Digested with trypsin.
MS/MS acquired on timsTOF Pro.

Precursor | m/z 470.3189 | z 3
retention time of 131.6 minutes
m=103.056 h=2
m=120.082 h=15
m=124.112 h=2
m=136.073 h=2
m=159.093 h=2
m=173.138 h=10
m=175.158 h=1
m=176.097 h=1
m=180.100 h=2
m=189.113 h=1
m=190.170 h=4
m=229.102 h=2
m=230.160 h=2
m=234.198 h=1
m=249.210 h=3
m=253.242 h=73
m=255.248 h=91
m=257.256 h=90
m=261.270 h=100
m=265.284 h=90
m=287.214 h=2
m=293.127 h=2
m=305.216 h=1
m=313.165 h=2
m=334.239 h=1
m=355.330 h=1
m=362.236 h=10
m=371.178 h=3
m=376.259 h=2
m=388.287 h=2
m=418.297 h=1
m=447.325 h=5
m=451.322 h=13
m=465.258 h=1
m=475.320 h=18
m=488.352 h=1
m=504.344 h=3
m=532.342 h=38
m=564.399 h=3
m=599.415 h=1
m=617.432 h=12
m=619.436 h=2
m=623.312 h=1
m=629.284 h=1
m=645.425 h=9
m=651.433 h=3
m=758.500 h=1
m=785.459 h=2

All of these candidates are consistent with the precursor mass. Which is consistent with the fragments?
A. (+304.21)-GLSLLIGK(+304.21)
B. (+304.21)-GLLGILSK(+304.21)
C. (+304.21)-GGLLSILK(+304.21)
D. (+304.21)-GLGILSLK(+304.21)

(+304.21)-GLGILSLK(+304.21), labeled D. The b and y ion matches total 3 for A, 6 for B, 5 for C and 8 for D.

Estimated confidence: almost certain, 99%
Interpreted peaks: 305.22 tag ion, 334.24 a1+, 362.24 b1+, 447.33 a2+, 451.32 y1+, 475.32 b2+, 504.34 a3+, 532.34 b3+, 564.40 y2+, 617.43 a4+, 645.43 b4+, 651.43 y3+, 758.50 b5+